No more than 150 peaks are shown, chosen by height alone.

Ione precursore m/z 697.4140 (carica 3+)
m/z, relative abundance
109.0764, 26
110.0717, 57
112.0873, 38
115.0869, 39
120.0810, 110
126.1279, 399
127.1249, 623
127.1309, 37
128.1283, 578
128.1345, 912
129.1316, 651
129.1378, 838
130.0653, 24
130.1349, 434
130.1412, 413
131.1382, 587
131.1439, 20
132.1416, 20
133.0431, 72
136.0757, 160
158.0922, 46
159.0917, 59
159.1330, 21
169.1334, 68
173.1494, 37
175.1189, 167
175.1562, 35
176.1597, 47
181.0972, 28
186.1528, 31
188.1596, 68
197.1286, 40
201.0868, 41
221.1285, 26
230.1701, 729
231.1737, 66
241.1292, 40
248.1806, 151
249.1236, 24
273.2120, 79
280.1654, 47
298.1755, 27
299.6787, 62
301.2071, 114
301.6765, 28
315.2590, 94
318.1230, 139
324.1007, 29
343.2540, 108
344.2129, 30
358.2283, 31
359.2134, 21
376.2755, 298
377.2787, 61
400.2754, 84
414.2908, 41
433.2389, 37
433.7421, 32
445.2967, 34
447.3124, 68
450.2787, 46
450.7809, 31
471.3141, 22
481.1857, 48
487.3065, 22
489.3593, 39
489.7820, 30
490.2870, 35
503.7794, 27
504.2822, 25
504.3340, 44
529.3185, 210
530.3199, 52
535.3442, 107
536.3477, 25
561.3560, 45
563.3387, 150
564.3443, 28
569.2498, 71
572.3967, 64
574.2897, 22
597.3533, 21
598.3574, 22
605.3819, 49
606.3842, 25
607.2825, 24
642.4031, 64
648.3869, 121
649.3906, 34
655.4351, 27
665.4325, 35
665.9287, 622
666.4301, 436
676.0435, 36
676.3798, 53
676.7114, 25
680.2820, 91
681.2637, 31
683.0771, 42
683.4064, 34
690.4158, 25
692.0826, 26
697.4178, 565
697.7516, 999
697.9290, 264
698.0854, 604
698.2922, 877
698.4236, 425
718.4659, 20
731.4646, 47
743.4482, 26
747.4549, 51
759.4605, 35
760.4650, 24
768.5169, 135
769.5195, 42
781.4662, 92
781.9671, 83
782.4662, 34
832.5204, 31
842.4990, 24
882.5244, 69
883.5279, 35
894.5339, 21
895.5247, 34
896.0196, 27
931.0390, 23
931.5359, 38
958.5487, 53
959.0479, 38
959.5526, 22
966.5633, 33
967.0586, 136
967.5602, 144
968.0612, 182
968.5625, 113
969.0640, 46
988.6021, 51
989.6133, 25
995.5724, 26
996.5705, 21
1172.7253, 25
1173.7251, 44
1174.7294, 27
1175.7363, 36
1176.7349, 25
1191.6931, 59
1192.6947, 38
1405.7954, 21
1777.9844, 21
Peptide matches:
1. (tmt)-ALDLTRPVTFVSNAK(tmt) (99%)
Chemical formula: C89[13C]8H162N22[15N]2O26; Theoretical neutral mass: 2089.2301 Da; Precursor mass error: -4.8 ppm; Share of listed intensity explained: 61%; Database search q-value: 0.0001; Protein match: Beta-glucuronidase (Gusb, P12265); Protein positions: 468-482; Residues whose order the peaks leave open: P7-V8, T9-F10
What each peak is: 697.7516 -> parent+++ M+1; 128.1345 -> reporter; 129.1378 -> reporter; 230.1701 -> intact tag; 129.1316 -> reporter; 127.1249 -> reporter; 698.0854 -> parent+++ M+2; 131.1382 -> reporter; 128.1283 -> reporter; 697.4178 -> parent+++; 130.1349 -> reporter; 698.4236 -> parent+++ M+3; 130.1412 -> reporter; 126.1279 -> reporter; 376.2755 -> y(1); 529.3185 -> b(3); 648.3869 -> y(4); 301.2071 -> b(1); 120.0810 -> immonium F; 781.4662 -> y(12)++; 781.9671 -> y(12)++ M+1; 273.2120 -> a(1); 882.5244 -> b(6)-NH3; 447.3124 -> y(2); 231.1737 -> intact tag M+1; 642.4031 -> b(4); 377.2787 -> y(1) M+1; 1191.6931 -> y(9); 530.3199 -> b(3) M+1; 747.4549 -> y(5); 280.1654 -> int PVT-H2O; 450.2787 -> b(6)++; 561.3560 -> y(3); 414.2908 -> b(2); 1192.6947 -> y(9) M+1; 112.0873 -> immonium R-NH3; 127.1309 -> reporter; 883.5279 -> b(6)-NH3 M+1; 490.2870 -> b(7)-NH3++; 649.3906 -> y(4) M+1; 782.4662 -> y(12)++ M+2; 895.5247 -> y(14)++; 450.7809 -> b(6)++ M+1; 896.0196 -> y(14)++ M+1; 298.1755 -> int PVT; 995.5724 -> y(7); 743.4482 -> b(5); 597.3533 -> y(14)+++; 996.5705 -> y(7) M+1; 132.1416 -> reporter M+1; 131.1439 -> reporter

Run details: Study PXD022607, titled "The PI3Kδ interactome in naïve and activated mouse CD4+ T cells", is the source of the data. Sampled organism(s): Mus musculus. Enzyme used for proteolysis: trypsin. Peptides were fragmented with HCD and the spectra were recorded on Q Exactive Plus.